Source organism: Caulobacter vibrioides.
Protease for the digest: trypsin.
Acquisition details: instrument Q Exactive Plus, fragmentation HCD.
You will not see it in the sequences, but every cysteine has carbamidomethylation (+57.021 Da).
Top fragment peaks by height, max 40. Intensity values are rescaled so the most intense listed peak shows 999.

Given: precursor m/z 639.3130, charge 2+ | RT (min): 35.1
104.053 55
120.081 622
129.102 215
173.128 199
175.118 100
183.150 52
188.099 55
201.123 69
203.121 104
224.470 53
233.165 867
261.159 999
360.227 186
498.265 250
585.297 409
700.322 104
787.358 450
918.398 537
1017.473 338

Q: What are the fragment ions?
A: 104.053 is M immonium | 120.081 is F immonium | 175.118 is y(1) | 233.165 is a(2) | 261.159 is b(2) | 360.227 is b(3) | 498.265 is y(4) | 585.297 is y(5) | 700.322 is y(6) | 787.358 is y(7) | 918.398 is y(8) | 1017.473 is y(9)

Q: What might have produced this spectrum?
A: LFVMSDSPPER (confidence 0.99)

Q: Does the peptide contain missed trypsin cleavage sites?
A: Missed sites: 0.

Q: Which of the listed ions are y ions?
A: y1, y4, y5, y6, y7, y8 and y9.

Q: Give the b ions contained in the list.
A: b2 and b3.